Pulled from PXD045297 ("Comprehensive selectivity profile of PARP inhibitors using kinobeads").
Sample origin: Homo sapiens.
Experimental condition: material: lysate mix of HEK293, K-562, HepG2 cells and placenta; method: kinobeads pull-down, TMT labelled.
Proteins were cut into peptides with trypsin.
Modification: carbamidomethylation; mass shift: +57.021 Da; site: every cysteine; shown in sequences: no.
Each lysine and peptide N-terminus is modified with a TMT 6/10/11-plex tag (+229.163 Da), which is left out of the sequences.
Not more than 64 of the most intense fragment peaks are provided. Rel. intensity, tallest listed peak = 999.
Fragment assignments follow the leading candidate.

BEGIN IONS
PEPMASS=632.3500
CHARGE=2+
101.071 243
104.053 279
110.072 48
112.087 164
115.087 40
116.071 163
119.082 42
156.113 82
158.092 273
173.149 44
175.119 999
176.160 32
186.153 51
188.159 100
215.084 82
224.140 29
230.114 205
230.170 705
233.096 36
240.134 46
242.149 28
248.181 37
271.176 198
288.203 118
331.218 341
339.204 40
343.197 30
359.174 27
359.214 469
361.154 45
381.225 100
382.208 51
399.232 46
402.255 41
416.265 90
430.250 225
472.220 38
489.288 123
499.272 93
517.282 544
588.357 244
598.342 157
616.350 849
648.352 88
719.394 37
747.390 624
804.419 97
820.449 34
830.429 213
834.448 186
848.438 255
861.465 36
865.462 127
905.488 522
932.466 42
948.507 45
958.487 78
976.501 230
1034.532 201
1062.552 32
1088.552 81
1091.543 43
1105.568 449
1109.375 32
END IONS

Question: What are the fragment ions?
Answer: y1 (175.12), b4 (616.35), intact tag (230.17), b5 (747.39), b3 (517.28), y8 (905.49), b1 (359.21), a1 (331.22), Imm-M (104.05), y1-NH3 (158.09), b6 (848.44), a4 (588.36), Imm-Q (101.07), b7 (976.50), b2 (430.25), b6-H2O (830.43), internal-TQ (230.11), y2-NH3 (271.18), y7 (834.45), Imm-R-NH3 (112.09), b4-H2O (598.34), a3 (489.29), y2 (288.20), b3-H2O (499.27), y3 (416.27), y5 (648.35), internal-MT-H2O (215.08), b7-H2O (958.49), y3-NH3 (399.23), internal-MTQ (361.15), a7 (948.51), a2 (402.26), a5 (719.39), internal-MT (233.10), a6 (820.45), internal-TQL (343.20), internal-QL (242.15)

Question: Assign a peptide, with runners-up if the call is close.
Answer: EASVMTQLR
Confidence: 0.99

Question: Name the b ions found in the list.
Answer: b1, b2, b3, b4, b5, b6 and b7.

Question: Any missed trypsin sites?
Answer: None were missed.

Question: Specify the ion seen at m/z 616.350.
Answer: m/z 616.350 is labelled b4, which refers to the first 4 residues (EASV), charge 1+.

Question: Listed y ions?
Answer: y1, y2, y3, y5, y7 and y8.